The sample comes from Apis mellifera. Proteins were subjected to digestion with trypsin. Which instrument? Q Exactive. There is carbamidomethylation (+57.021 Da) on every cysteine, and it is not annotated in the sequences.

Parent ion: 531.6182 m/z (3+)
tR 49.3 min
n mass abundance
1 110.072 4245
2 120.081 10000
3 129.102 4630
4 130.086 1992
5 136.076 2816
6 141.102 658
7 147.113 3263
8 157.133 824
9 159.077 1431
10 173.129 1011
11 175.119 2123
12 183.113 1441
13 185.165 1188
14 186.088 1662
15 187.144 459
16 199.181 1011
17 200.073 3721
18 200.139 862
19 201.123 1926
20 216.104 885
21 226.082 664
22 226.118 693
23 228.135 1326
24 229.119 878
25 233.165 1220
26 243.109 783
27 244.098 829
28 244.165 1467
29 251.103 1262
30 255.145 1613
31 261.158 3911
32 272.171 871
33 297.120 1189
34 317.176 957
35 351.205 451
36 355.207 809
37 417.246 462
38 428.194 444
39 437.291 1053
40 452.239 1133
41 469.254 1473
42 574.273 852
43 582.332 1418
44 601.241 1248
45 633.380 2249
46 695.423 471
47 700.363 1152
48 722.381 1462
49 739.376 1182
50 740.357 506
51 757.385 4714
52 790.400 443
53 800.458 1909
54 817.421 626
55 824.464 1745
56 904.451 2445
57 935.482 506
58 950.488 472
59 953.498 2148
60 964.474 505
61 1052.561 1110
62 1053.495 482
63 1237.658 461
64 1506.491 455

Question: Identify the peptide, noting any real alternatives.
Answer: INQGQVEELINHAK
Estimated confidence: 0.99

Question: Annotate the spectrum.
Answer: 110.07: imm H, 129.10: y1-H2O, 130.09: y1-NH3, 147.11: y1, 200.14: a2, 201.12: y2-NH3, 228.14: b2, 355.21: y3, 469.25: y4, 582.33: y5, 695.42: y6, 824.46: y7, 935.48: y8-H2O, 953.50: y8, 1052.56: y9, 1237.66: y11

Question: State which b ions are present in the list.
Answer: b2.

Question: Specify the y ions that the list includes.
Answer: y1, y3, y4, y5, y6, y7, y8, y9 and y11.

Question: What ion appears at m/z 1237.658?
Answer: The ion y11 gives the peak at m/z 1237.658; it corresponds to the last 11 residues (GQVEELINHAK), charge 1+.